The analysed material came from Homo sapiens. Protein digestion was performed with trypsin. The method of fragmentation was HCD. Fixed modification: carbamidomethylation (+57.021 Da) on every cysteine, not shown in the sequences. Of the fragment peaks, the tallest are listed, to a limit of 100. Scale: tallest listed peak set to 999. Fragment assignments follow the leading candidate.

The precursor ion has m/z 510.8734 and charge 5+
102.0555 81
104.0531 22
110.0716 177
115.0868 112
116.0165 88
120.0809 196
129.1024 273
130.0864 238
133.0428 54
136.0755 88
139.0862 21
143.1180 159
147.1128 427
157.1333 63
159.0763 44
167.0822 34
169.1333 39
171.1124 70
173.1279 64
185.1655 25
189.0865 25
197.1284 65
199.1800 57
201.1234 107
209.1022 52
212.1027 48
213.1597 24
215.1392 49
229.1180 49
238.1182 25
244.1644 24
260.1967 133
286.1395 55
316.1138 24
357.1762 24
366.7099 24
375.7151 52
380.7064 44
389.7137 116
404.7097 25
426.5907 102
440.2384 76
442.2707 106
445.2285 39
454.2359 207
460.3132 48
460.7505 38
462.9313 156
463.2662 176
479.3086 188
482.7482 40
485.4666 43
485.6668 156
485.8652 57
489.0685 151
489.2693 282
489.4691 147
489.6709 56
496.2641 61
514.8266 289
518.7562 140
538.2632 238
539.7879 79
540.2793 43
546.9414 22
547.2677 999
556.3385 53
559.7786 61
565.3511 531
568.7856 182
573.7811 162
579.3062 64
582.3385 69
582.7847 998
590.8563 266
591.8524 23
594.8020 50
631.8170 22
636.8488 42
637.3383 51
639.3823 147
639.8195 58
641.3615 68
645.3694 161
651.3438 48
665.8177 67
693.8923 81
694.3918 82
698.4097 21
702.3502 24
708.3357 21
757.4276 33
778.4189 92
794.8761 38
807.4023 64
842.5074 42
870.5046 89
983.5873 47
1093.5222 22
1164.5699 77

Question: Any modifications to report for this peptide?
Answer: Modifications to report: none.

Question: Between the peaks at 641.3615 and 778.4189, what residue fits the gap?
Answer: It works out to 137.0574, which fits histidine (H) (residue mass 137.0589).

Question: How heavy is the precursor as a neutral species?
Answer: It is 2549.331 Da, since (m/z − 1.00728) × 5 gives that value.

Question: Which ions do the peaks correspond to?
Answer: 147.1128 y1; 260.1967 y2; 460.3132 y4; 479.3086 y8++; 514.8266 y9++; 565.3511 y10++; 645.3694 y11++; 693.8923 y12++; 462.9313 y12+++; 641.3615 b5; 778.4189 b6; 389.7137 b6++; 454.2359 b7++; 518.7562 b8++; 1093.5222 b9; 547.2677 b9++; 1164.5699 b10; 582.7847 b10++; 129.1024 y1-H2O; 130.0864 y1-NH3; 636.8488 y11-NH3++; 380.7064 b6-H2O++; 445.2285 b7-H2O++; 538.2632 b9-H2O++; 573.7811 b10-H2O++; 102.0555 a1; 215.1392 a2; 173.1279 SL-CO internal; 201.1234 SL internal; 229.1180 EV internal; 316.1138 EEG internal; 110.0716 immonium H; 133.0428 immonium C(cam); 463.2662 y12+++ M+1; 694.3918 y12++ M+1

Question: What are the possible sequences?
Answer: EIRLEHEEGAPCTAIREVSLLK (confidence 0.99)

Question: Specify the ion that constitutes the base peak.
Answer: The peak at m/z 547.2677 is the ion b9++, which here means the first 9 residues (EIRLEHEEG), charge 2+.